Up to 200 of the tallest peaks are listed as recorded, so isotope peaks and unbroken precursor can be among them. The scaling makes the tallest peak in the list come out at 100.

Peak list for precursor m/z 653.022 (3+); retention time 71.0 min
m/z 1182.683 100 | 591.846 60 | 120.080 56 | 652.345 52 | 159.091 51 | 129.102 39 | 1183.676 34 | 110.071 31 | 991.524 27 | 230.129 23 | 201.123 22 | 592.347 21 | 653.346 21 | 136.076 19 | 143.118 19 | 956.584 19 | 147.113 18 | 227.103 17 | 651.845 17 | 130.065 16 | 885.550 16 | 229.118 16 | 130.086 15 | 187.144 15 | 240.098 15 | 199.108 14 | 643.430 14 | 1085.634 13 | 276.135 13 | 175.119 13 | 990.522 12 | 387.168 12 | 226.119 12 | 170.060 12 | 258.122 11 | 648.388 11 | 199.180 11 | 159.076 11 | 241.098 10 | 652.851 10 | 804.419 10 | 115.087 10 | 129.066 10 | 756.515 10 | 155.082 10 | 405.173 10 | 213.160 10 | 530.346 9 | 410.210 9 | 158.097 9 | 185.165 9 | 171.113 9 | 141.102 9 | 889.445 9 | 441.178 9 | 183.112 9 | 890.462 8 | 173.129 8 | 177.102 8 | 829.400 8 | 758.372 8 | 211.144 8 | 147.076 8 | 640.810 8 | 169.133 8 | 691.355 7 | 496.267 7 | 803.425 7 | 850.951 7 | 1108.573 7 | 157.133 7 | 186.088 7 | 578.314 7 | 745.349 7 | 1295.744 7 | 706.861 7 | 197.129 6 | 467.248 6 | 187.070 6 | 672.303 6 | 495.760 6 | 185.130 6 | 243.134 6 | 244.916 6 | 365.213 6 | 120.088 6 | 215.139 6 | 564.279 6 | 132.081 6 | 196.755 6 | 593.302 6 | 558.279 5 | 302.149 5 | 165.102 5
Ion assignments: y1 147.113, y4 530.346, y5 643.430, y6 756.515, y7 885.550, y8 956.584, y9 1085.634, y10 1182.683, y10^2 591.846, y11 1295.744, y11^2 648.388, b2 258.122, b3 387.168, y1-H2O 129.102, y1-NH3 130.086, a2 230.129, int(AGF) 276.135, int(PEAELL) 653.346, Imm-F 120.080, Imm-W 159.091, y10^2 isotope 592.347
Peptide candidates:
  WAEAGFLPEAELLNLRK, 99%
Modifications: none; Matched intensity: 41%; Bonds covered: 11 of 16; Protein's organism: Mus musculus; Cleavage: one end was not made by the enzyme; Order not shown by the fragments: W1-A2, A4-F6, N14-R16

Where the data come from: Organisms in this study: Homo sapiens and Mus musculus. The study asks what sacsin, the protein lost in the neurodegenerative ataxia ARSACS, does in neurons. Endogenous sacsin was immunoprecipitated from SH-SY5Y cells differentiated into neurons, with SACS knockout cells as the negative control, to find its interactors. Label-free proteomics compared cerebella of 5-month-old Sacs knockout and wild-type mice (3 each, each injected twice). Mouse cerebellum lysed in 8 M urea, in-solution trypsin digestion, label-free nLC-ESI-MS/MS on Orbitrap Exploris 480; sacsin immunoprecipitation eluates from differentiated SH-SY5Y cells analysed on Q Exactive HF. Protease for the digest: trypsin. Precursors were fragmented using HCD.